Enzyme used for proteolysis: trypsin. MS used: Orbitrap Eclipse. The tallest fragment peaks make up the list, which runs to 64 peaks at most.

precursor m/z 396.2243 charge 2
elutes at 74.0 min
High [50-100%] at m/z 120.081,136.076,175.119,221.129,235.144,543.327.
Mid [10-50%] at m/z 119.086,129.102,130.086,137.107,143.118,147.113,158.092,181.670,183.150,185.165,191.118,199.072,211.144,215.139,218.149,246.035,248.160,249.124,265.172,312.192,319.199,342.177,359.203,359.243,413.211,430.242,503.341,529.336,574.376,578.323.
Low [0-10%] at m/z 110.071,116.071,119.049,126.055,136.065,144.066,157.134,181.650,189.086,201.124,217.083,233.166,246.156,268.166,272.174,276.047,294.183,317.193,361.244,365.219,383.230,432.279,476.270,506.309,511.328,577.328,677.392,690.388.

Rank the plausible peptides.
TFIAPSR [very strong]

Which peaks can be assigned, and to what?
imm(F) (120.081); y1-NH3 (158.092); y1 (175.119); a2 (221.129); b2 (249.124); y3-NH3 (342.177); y3 (359.203); y4-NH3 (413.211); y4 (430.242); y5 (543.327); y6 (690.388)

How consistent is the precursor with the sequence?
+0.4 ppm, based on a calculated m/z of 396.2241.

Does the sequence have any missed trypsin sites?
No.

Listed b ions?
b2.

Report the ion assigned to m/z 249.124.
For m/z 249.124, the assignment is b2: the first 2 residues (TF), charge 1+.